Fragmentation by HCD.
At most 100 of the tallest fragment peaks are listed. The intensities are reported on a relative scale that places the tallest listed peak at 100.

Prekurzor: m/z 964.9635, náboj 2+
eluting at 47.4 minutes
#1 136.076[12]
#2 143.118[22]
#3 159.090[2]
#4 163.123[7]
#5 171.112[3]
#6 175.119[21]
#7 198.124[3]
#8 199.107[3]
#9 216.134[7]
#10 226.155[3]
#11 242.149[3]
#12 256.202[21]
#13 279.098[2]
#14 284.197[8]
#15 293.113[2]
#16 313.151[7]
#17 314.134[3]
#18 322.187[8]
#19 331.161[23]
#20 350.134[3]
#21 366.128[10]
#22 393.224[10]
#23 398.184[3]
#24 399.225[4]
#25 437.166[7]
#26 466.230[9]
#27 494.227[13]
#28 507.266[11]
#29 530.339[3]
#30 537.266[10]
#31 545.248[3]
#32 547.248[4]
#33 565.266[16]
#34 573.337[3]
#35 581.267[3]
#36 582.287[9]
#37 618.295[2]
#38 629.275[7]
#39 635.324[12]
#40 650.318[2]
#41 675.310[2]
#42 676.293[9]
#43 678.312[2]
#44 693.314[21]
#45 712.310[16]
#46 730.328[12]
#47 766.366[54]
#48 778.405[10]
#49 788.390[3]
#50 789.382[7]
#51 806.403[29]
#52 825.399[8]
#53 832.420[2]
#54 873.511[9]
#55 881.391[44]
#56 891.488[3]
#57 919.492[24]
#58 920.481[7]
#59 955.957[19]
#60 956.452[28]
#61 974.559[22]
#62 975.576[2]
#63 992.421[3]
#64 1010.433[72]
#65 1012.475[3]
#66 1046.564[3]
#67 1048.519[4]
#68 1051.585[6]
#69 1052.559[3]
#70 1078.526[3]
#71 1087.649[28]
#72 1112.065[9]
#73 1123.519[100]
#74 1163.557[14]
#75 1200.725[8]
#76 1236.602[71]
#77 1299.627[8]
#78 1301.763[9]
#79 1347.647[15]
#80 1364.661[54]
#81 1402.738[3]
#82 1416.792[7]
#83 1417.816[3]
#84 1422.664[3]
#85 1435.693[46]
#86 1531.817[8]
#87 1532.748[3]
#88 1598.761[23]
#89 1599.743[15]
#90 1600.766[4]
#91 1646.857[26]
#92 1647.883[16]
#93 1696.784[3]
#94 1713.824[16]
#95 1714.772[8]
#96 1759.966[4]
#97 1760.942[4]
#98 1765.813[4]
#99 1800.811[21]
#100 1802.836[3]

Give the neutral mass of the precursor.
1927.912 Da, where the mass equals 2 times (m/z − 1.00728).

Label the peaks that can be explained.
y1 175.119
y2 322.187
y3 393.224
y4 507.266
y5 635.324
y6 766.366
y7 881.391
y8 1010.433
y9 1123.519
y10 1236.602
y11 1364.661
y12 1435.693
y13 1598.761
y15 1800.811
b2 216.134
b3 331.161
b4 494.227
b5 565.266
b6 693.314
b7 806.403
b8 919.492
b10 1163.557
b10++ 582.287
b12 1422.664
y5-NH3 618.295
y8-H2O 992.421
b2-H2O 198.124
b2-NH3 199.107
b3-H2O 313.151
b3-NH3 314.134
b5-H2O 547.248
b6-H2O 675.310
b6-NH3 676.293
b7-H2O 788.390
b7-NH3 789.382
a4 466.230
a5 537.266
a7 778.405
a8 891.488
precursor-H2O++ 955.957
precursor-NH3++ 956.452
int QL 242.149
int DY 279.098
int DYA 350.134
int SDY 366.128
int SDYA 437.166
immonium Y 136.076

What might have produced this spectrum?
KSDYAQLLEDMQNAFR
Posterior probability: 99%

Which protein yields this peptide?
V-type proton ATPase catalytic subunit A (ATP6V1A, P38606), residues 598 to 613.

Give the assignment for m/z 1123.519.
Assignment for m/z 1123.519: y9, i.e. the last 9 residues (LEDMQNAFR), charge 1+.

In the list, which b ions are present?
b2, b3, b4, b5, b6, b7, b8, b10 and b12.